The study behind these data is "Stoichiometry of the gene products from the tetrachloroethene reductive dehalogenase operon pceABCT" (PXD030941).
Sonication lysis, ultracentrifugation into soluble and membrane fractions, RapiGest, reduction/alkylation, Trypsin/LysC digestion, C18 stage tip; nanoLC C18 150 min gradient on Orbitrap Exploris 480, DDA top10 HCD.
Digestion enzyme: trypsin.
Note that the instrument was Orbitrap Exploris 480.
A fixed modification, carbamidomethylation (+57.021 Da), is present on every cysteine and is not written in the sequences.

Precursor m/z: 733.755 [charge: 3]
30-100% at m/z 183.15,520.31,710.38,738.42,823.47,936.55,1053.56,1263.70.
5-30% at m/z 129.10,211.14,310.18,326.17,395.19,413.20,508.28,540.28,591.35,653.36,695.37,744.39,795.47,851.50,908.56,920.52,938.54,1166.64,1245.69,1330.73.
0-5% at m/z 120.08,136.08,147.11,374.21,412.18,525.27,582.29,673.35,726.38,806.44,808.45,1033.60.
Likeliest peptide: KPDQAIGIIPIDSIFAPIYK (prob. 0.99)
Modified residues: none | Chemical formula: C105H167N23O28 | Bond coverage: 14 of 19 | Neutral mass: 2198.243 Da | Stretches of unproven order: K1-A5, P17-I18
Explained peaks:
| m/z | ion |
|---|---|
| 120.08 | Imm-F |
| 129.10 | y1-H2O |
| 136.08 | Imm-Y |
| 147.11 | y1 |
| 183.15 | internal-IP-CO |
| 211.14 | internal-IP |
| 310.18 | y2 |
| 326.17 | internal-PID |
| 374.21 | internal-PIY |
| 412.18 | internal-PDQA |
| 413.20 | internal-PIDS |
| 520.31 | y4 |
| 525.27 | internal-PDQAI |
| 540.28 | b5 |
| 582.29 | internal-PDQAIG |
| 591.35 | y5 |
| 653.36 | b6 |
| 673.35 | internal-PIDSIF |
| 710.38 | b7 |
| 738.42 | y6 |
| 795.47 | a8 |
| 806.44 | b8-NH3 |
| 823.47 | b8 |
| 851.50 | y7 |
| 908.56 | a9 |
| 920.52 | y8-H2O |
| 936.55 | b9 |
| 938.54 | y8 |
| 1033.60 | b10 |
| 1053.56 | y9 |
| 1166.64 | y10 |
| 1245.69 | y11-H2O |
| 1263.70 | y11 |
| 1330.73 | b13-H2O |